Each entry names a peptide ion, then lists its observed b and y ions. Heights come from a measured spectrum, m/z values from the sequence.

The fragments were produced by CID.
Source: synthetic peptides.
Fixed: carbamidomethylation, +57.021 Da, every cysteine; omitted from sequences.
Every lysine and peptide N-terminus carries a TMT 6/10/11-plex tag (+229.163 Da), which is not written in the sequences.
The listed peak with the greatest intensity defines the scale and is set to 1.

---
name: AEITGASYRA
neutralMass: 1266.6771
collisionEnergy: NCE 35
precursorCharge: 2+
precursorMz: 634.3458
productMz: [246.16,301.21,409.22,430.25,496.25,543.33,567.29,589.82,624.31,644.38,701.40,725.36,772.44,838.44,859.47,967.48,1022.54]
h: [0.01,0.13,0.03,0.37,0.05,0.24,0.11,1.00,0.30,0.12,0.13,0.24,0.25,0.32,0.23,0.23,0.10]
ion: ["y2","b1","y3","b2","y4","b3","y5","b9^2+","y6","b4","b5","y7","b6","y8","b7","y9","b8"]

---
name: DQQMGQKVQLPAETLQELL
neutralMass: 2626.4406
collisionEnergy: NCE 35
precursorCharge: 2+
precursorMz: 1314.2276
productMz: [473.26,601.31,732.35,751.41,789.38,807.96,856.01,856.48,892.00,917.43,948.55,956.52,1007.05,1013.55,1014.07,1063.59,1126.64,1127.62,1142.13,1192.14,1248.68,1254.69,1274.69,1373.76,1501.82,1614.90,1711.02,1711.96,1782.99,1896.10,1912.04]
h: [0.02,0.05,0.05,0.22,0.02,0.26,0.01,0.03,0.13,0.07,0.01,0.30,0.22,0.12,0.07,0.14,0.06,0.49,0.01,1.00,0.60,0.02,0.18,0.23,0.38,0.67,0.03,0.03,0.04,0.04,0.04]
ion: ["b2","b3","b4","b9^2+","b5","b10^2+","y13^2+","b11^2+","b12^2+","b6","y15^2+","b13^2+","b14^2+","y9","y16^2+","b15^2+","y10","b16^2+","y18^2+","b17^2+","b18^2+","y11","b7","b8","b9","b10","y13","b11","b12","y15","b13"]

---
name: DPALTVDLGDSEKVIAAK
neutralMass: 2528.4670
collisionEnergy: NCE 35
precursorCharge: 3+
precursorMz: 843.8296
productMz: [345.20,365.75,376.28,442.25,447.31,513.29,518.35,544.38,608.91,626.37,631.43,652.42,709.93,727.42,730.50,738.45,794.99,826.49,852.50,900.49,902.04,941.51,950.03,952.56,1006.57,1009.10,1042.09,1044.62,1054.60,1077.61,1087.76,1093.15,1111.62,1216.80,1226.65,1303.83,1313.68,1418.86,1442.72,1475.88,1588.97]
h: [0.33,0.01,0.24,0.02,0.12,0.05,0.19,0.18,0.03,0.10,0.17,0.98,0.07,0.15,0.14,0.11,0.69,0.32,0.06,0.23,0.10,0.47,0.23,0.33,0.17,0.14,0.13,0.07,0.07,0.20,0.05,1.00,0.05,0.02,0.30,0.04,0.02,0.01,0.04,0.02,0.02]
ion: ["b1","y5^2+","y1","b2","y2","b3","y3","y6^2+","y7^2+","b4","y4","y8^2+","y9^2+","b5","y5","y10^2+","y11^2+","b6","y12^2+","b13^2+","y13^2+","b7","b14^2+","y14^2+","b15^2+","y15^2+","b16^2+","y16^2+","b8","b17^2+","y6","y17^2+","b9","y7","b10","y8","b11","y9","b12","y10","y11"]

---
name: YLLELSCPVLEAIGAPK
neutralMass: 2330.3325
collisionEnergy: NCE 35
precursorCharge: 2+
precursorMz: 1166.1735
productMz: [376.28,393.23,473.33,506.32,544.37,601.39,619.40,714.47,748.44,785.51,861.53,913.52,914.55,948.56,1027.63,1108.59,1126.70,1205.64,1223.76,1304.71,1383.79,1417.80,1470.82,1546.84,1583.90,1617.88,1712.95,1730.96,1787.98,1826.03,1859.02,1939.11]
h: [0.07,0.12,1.00,0.22,0.11,0.48,0.27,0.23,0.70,0.28,0.58,0.02,0.18,0.39,0.21,0.50,0.04,0.05,0.80,0.29,0.33,0.25,0.60,0.41,0.33,0.37,0.20,0.51,0.24,0.11,0.70,0.08]
ion: ["y1","b1","y2","b2","y3","y4","b3","y5","b4","y6","b5","y15^2+","y7","b6","y8","b7","y9","b8","y10","b9","y11","b10","y12","b11","y13","b12","y14","b13","b14","y15","b15","y16"]

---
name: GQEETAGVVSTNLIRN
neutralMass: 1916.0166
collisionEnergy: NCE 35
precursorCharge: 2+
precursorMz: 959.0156
productMz: [287.19,402.25,415.25,515.33,544.29,629.37,673.34,730.42,774.38,817.45,845.42,892.99,902.44,916.52,1001.51,1015.59,1072.61,1100.58,1143.65,1187.61,1244.70,1288.66,1373.74,1402.70,1502.78,1515.79,1628.87,1630.84]
h: [0.02,0.01,0.08,0.03,0.20,0.03,0.26,0.08,0.17,0.17,0.20,0.35,1.00,0.15,0.41,0.04,0.18,0.36,0.12,0.07,0.20,0.02,0.12,0.06,0.05,0.06,0.05,0.02]
ion: ["b1","y3","b2","y4","b3","y5","b4","y6","b5","y7","b6","b15^2+","b7","y8","b8","y9","y10","b9","y11","b10","y12","b11","y13","b12","y14","b13","b14","y15"]

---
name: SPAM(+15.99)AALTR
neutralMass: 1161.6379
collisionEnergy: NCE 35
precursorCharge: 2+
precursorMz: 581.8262
productMz: [175.12,230.65,276.17,317.20,389.25,423.73,460.29,485.29,531.32,632.33,678.36,703.36,749.40,774.40,846.45,887.49,988.53]
h: [0.15,0.39,0.04,1.00,0.04,0.03,0.05,0.11,0.11,0.07,0.03,0.09,0.03,0.25,0.65,0.20,0.19]
ion: ["y1","y4^2+","y2","b1","y3","y8^2+","y4","b3","y5","b4","y6","b5","y7","b6","y8","b7","b8"]

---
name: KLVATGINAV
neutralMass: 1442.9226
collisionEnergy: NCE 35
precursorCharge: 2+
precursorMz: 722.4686
productMz: [303.17,486.34,514.85,571.39,574.32,587.43,628.41,645.36,663.93,700.51,799.58,870.62,971.67,1028.69,1141.77]
h: [0.01,0.06,0.24,0.33,0.02,0.03,0.86,0.02,1.00,0.05,0.07,0.08,0.04,0.03,0.09]
ion: ["y3","b5^2+","b6^2+","b7^2+","y6","b1","b8^2+","y7","b9^2+","b2","b3","b4","b5","b6","b7"]

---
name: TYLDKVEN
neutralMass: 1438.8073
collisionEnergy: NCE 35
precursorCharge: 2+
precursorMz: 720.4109
productMz: [331.22,494.28,540.33,589.86,607.37,654.38,722.39,833.46,946.54,1079.65,1109.60,1178.72]
h: [0.13,0.20,0.27,0.57,0.22,1.00,0.10,0.13,0.10,0.01,0.14,0.01]
ion: ["b1","b2","b5^2+","b6^2+","b3","b7^2+","b4","y5","y6","b5","y7","b6"]

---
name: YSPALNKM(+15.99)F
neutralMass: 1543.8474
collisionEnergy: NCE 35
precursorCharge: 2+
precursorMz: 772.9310
productMz: [313.12,392.71,393.23,480.27,484.78,533.30,577.32,616.87,648.36,670.38,690.39,761.44,784.42,875.48,897.51,968.54,1065.60,1152.63,1232.74]
h: [0.01,0.02,0.65,1.00,0.01,0.04,0.06,0.48,0.22,0.10,0.70,0.20,0.13,0.11,0.11,0.06,0.72,0.43,0.01]
ion: ["y2","y4^2+","b1","b2","y6^2+","y7^2+","b3","b7^2+","b4","y3","b8^2+","b5","y4","b6","y5","y6","y7","y8","b7"]

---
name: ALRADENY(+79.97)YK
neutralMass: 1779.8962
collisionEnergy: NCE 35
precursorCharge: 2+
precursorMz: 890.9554
productMz: [301.21,376.28,414.29,539.34,570.39,621.79,641.43,684.31,703.32,740.86,756.46,782.37,896.41,999.54,1025.45,1140.48,1211.52,1242.57,1367.62,1405.64,1480.70]
h: [0.03,0.11,0.04,0.08,0.12,0.01,0.07,0.09,0.01,0.13,1.00,0.04,0.12,0.05,0.06,0.09,0.11,0.04,0.02,0.07,0.01]
ion: ["b1","y1","b2","y2","b3","b8^2+","b4","y8^2+","b9^2+","y9^2+","b5","y3","y4","b7","y5","y6","y7","b8","y8","b9","y9"]

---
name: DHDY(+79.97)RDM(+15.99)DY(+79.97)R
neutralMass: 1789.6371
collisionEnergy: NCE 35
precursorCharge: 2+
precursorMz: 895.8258
productMz: [345.20,418.15,482.26,498.71,533.18,597.28,629.74,655.20,680.21,687.26,723.73,795.24,808.77,840.31,951.34,996.41,1111.44,1194.37,1258.48,1309.40,1373.50,1446.45,1616.53]
h: [0.63,1.00,0.06,0.06,0.02,0.86,0.10,0.03,0.53,0.03,0.13,0.06,0.05,0.06,0.03,0.04,0.42,0.56,0.05,0.14,0.87,0.55,0.04]
ion: ["b1","y2","b2","b5^2+","y3","b3","b7^2+","y8^2+","y4","b8^2+","y9^2+","y5","b9^2+","b4","y6","b5","b6","y7","b7","y8","b8","y9","b9"]